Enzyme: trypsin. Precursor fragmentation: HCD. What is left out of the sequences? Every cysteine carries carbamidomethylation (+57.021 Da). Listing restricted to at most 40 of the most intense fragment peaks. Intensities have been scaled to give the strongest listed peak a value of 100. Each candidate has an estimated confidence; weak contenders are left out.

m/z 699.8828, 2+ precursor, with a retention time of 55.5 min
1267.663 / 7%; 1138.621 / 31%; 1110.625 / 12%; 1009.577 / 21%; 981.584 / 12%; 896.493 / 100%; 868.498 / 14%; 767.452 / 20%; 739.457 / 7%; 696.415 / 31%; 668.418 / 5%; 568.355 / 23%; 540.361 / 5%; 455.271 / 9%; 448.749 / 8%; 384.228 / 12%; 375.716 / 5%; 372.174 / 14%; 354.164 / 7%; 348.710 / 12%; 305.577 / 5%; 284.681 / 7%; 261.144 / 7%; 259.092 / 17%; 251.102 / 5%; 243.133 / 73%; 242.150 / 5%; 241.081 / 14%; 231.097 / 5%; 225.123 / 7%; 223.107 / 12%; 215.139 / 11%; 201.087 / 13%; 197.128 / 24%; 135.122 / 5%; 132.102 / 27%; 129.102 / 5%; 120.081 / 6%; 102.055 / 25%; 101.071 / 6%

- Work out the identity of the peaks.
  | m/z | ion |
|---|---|
| 132.10 | y1+ +L |
| 261.14 | y2+ +E |
| 455.27 | b4+ |
| 568.36 | b5+ +L |
| 696.42 | b6+ +Q |
| 348.71 | b6++ |
| 767.45 | b7+ +A |
| 384.23 | b7++ |
| 896.49 | b8+ +E |
| 448.75 | b8++ |
| 1009.58 | b9+ +I |
| 1138.62 | b10+ +E |
| 1267.66 | b11+ +E |
| 243.13 | y2-H2O+ |
| 372.17 | y3-H2O+ |
| 375.72 | b7-NH3++ |
| 540.36 | a5+ |
| 668.42 | a6+ |
| 739.46 | a7+ |
| 868.50 | a8+ |
| 981.58 | a9+ |
| 1110.63 | a10+ |
| 201.09 | int AE |
| 231.10 | int EE-CO |
| 241.08 | int EE-H2O |
| 242.15 | int LQ |
| 259.09 | int EE |
| 101.07 | Q immonium |
| 102.06 | E immonium |

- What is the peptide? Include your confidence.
  RANLLQAEIEEL 0.99

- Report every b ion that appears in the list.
  b4, b5, b6, b7, b8, b9, b10 and b11.